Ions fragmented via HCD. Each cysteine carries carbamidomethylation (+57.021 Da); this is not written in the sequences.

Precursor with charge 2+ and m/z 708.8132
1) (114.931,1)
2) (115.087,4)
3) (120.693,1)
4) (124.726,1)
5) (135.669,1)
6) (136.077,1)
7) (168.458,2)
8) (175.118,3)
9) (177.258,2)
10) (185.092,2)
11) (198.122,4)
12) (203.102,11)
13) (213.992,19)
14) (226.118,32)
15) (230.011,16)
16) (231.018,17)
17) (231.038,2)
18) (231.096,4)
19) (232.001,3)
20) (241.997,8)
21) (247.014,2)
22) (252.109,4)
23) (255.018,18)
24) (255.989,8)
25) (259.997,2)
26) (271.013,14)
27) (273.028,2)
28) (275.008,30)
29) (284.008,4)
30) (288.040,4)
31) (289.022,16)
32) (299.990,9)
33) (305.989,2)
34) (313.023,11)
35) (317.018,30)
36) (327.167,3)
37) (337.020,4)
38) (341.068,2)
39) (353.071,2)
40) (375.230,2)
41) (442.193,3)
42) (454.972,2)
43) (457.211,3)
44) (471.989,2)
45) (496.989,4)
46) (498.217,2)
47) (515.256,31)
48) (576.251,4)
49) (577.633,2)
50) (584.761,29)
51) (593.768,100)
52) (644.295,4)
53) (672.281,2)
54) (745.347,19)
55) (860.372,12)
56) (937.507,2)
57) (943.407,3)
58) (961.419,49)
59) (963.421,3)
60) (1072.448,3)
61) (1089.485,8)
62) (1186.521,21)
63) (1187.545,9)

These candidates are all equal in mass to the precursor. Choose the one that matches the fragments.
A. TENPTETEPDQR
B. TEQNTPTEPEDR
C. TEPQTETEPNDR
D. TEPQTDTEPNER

Candidate D: TEPQTDTEPNER.

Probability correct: 0.99
Assignments: 175.118 = y1; 515.256 = y4; 644.295 = y5; 745.347 = y6; 860.372 = y7; 961.419 = y8; 1089.485 = y9; 1186.521 = y10; 593.768 = y10++; 231.096 = b2; 672.281 = b6; 943.407 = y8-H2O; 1072.448 = y9-NH3; 584.761 = y10-H2O++; 203.102 = a2; 198.122 = int(PQ-CO); 226.118 = int(PQ); 327.167 = int(PQT); 442.193 = int(PQTD)